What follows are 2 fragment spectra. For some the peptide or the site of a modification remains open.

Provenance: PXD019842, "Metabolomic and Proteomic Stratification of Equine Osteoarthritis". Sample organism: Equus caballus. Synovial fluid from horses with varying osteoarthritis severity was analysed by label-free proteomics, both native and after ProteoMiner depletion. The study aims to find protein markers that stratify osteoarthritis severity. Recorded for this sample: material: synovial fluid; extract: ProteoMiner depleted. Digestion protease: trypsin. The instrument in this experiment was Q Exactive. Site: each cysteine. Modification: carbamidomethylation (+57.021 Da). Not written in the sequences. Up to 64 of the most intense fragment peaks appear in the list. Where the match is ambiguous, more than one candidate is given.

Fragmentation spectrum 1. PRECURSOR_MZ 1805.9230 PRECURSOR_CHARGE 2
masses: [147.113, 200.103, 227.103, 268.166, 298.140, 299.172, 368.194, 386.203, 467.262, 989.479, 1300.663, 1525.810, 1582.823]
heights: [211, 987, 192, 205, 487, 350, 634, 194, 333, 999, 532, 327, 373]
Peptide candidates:
#1 AQVSVFEEGAEPEAMLQVLGPKPTLPEATEDTVK, probability 60%
#2 something else, probability 40%
Peaks accounted for:
147.113	y_1
989.479	y_9
1300.663	y_12
1525.810	y_14
1582.823	y_15
200.103	b_2
299.172	b_3
386.203	b_4
368.194	b_4-H2O
467.262	b_5-H2O
227.103	internal-EP
268.166	internal-LGP
298.140	internal-AEP

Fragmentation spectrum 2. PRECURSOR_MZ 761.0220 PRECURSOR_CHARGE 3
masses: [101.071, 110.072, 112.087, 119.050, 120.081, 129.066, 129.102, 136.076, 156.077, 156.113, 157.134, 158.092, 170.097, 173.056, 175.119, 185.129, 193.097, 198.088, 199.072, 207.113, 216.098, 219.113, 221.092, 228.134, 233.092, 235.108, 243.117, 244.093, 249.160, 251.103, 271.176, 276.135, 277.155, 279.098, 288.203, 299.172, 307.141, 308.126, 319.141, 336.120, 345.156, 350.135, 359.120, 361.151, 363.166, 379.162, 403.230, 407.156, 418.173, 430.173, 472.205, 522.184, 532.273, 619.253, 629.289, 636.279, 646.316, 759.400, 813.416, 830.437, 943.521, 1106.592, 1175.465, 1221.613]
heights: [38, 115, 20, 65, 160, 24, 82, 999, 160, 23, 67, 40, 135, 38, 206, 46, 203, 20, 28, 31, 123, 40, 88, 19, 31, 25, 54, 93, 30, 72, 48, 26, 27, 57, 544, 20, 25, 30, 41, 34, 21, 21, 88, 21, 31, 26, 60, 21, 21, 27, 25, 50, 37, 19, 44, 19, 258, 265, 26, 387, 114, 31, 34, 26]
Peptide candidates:
#1 GYSQFAYDGADYIALNEDLR, probability 99%
Modifications: none
Formula: C102H145N25O35
Intensity explained: 85%
Order not fixed by the main ion series: G1-Y2, Q4-A10
Peaks accounted for:
175.119	y_1
288.203	y_2
403.230	y_3
532.273	y_4
646.316	y_5
759.400	y_6
830.437	y_7
943.521	y_8
1106.592	y_9
1221.613	y_10
221.092	b_2
308.126	b_3
1175.465	b_11
158.092	y_1-NH3
271.176	y_2-NH3
629.289	y_5-NH3
813.416	y_7-NH3
418.173	b_4-H2O
636.279	b_6-H2O
193.097	a_2
129.066	internal-GA
157.134	internal-IA-CO
173.056	internal-DG
185.129	internal-IA
198.088	internal-SQ-H2O
207.113	internal-AY-CO
216.098	internal-SQ
219.113	internal-FA
228.134	internal-LN
233.092	internal-YS-H2O
235.108	internal-AY
244.093	internal-NE
249.160	internal-YI-CO
251.103	internal-YS
276.135	internal-QF
277.155	internal-YI
279.098	internal-YD
299.172	internal-ALN
336.120	internal-YDG
345.156	internal-SQF-H2O
350.135	internal-AYD
359.120	internal-NED
361.151	internal-YSQ-H2O
363.166	internal-SQF
379.162	internal-YSQ
407.156	internal-AYDG
472.205	internal-LNED
101.071	Q immonium
112.087	R-NH3 immonium
120.081	F immonium
136.076	Y immonium